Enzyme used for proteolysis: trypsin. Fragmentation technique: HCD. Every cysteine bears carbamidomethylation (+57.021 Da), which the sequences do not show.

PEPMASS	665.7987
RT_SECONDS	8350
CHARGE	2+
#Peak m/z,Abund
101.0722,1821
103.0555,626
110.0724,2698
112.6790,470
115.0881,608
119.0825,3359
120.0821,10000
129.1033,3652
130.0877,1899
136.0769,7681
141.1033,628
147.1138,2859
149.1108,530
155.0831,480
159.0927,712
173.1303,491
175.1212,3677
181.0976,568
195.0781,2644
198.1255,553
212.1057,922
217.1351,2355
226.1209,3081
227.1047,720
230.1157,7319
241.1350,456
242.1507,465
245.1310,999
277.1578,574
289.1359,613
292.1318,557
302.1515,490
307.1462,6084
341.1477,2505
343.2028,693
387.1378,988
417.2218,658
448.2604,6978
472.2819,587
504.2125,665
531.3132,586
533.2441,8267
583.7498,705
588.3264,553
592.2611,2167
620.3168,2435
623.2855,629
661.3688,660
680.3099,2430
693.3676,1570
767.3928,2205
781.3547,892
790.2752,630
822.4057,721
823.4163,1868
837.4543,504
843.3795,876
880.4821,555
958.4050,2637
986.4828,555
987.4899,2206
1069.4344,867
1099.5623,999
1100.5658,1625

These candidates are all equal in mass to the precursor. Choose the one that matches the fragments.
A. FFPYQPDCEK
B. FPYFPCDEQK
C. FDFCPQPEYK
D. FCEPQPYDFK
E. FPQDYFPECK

E, that is, FPQDYFPECK.

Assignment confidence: 99%
Fragment matches:
* 101.07 = immonium Q
* 120.08 = immonium F
* 129.10 = y1-H2O
* 130.09 = y1-NH3
* 136.08 = immonium Y
* 147.11 = y1
* 198.13 = internal PQ-CO
* 217.14 = a2
* 226.12 = internal PQ
* 227.10 = internal PE
* 245.13 = b2
* 289.14 = y2-H2O
* 307.15 = y2
* 341.15 = internal PQD
* 387.14 = internal PEC
* 504.21 = internal PQDY
* 533.24 = y4
* 583.75 = y9-NH3++
* 592.26 = y9++
* 680.31 = y5
* 843.38 = y6
* 958.41 = y7
* 1069.43 = y8-NH3